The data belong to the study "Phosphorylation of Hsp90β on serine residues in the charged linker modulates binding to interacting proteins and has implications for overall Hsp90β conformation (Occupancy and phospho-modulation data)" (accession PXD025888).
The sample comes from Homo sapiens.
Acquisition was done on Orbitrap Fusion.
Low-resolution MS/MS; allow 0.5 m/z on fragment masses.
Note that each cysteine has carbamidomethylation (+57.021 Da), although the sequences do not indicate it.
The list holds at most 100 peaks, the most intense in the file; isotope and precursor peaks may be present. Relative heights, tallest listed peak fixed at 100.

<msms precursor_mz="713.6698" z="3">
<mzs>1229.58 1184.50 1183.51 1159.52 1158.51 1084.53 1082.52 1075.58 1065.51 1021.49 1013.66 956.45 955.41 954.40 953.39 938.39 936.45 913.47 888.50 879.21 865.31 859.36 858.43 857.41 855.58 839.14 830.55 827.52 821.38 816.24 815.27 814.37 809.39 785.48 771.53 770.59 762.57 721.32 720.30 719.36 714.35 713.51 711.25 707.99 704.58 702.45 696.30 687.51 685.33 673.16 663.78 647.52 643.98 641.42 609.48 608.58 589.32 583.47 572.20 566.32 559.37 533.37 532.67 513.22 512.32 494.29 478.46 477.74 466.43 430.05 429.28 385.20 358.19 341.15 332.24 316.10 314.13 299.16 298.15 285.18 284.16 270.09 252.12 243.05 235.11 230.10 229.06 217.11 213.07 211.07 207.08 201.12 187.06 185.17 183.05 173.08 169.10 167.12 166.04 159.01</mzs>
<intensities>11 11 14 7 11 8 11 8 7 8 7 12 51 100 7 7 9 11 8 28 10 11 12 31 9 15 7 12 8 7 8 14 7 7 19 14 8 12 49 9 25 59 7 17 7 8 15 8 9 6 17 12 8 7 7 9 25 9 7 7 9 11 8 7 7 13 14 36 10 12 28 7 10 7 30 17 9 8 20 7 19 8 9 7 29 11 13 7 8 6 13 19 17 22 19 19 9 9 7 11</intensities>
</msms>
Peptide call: EADFK[Label:13C(6)15N(2)]DLETQPHMQEFR[Label:13C(6)15N(4)]
Reliability: 99%
Mods: a heavy SILAC label on K5 and a heavy SILAC label on R17
Molecular formula: C80[13C]12H137N19[15N]6O31S
Calculated monoisotopic mass: 2137.9858 Da
Matched intensity: 44%
Bonds covered: 12 of 16
Protein match: Prolyl 3-hydroxylase 1 (P3H1, Q32P28)
Residues: 194-210
Taxon: Homo sapiens
Neutral mass: 2137.988 Da
Fragment annotation: 185.17 y1, 332.24 y2, 589.32 y4, 720.30 y5, 857.41 y6, 429.28 y6 2+, 954.40 y7, 477.74 y7 2+, 1082.52 y8, 1183.51 y9, 839.14 y13 2+, 201.12 b2, 316.10 b3, 827.52 b7, 936.45 y7-H2O, 1065.51 y8-NH3, 583.47 y9-H2O 2+, 183.05 b2-H2O, 298.15 b3-H2O, 696.30 b6-H2O, 809.39 b7-H2O, 173.08 a2, 707.99 parent-H2O 3+, 721.32 y5 isotope, 858.43 y6 isotope, 955.41 y7 isotope, 1184.50 y9 isotope